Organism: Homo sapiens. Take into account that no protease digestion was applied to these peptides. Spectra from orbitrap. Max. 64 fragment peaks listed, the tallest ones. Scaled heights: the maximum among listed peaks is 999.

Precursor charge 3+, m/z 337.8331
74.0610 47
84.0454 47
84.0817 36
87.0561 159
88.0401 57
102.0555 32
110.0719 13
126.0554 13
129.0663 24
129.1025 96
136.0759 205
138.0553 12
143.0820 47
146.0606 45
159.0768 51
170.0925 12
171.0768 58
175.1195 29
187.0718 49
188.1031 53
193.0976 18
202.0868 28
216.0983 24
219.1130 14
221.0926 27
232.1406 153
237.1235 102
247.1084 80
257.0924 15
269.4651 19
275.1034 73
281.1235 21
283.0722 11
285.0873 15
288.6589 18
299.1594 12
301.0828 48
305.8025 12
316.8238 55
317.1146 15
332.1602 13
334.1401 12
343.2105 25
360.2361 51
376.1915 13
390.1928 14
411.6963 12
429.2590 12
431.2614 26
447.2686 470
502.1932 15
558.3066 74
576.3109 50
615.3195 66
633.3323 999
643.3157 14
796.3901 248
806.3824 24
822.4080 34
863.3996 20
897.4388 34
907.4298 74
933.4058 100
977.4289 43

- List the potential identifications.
  NTYGESKGR (99%)

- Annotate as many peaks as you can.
  175.12 y1 +R, 232.14 y2 +G, 360.24 y3 +K, 447.27 y4 +S, 576.31 y5 +E, 288.66 y5^2, 633.33 y6 +G, 796.39 y7 +Y, 897.44 y8 +T, 216.10 b2 +NT, 343.21 y3-NH3, 429.26 y4-H2O, 615.32 y6-H2O, 390.19 y7-NH3^2, 87.06 a1, 188.10 a2, 332.16 p-NH3^3, 159.08 internal GE-CO, 187.07 internal GE, 193.10 internal YG-CO, 221.09 internal YG, 74.06 T immonium, 84.05 E-H2O immonium, 84.08 K-NH3 immonium, 102.06 E immonium, 136.08 Y immonium

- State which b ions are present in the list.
  b2.

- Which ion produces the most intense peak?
  At m/z 633.3323: y6, corresponding to the last 6 residues (GESKGR), charge 1+.

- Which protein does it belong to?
  Astrotactin-2 (ASTN2, O75129), residues 1331 to 1339.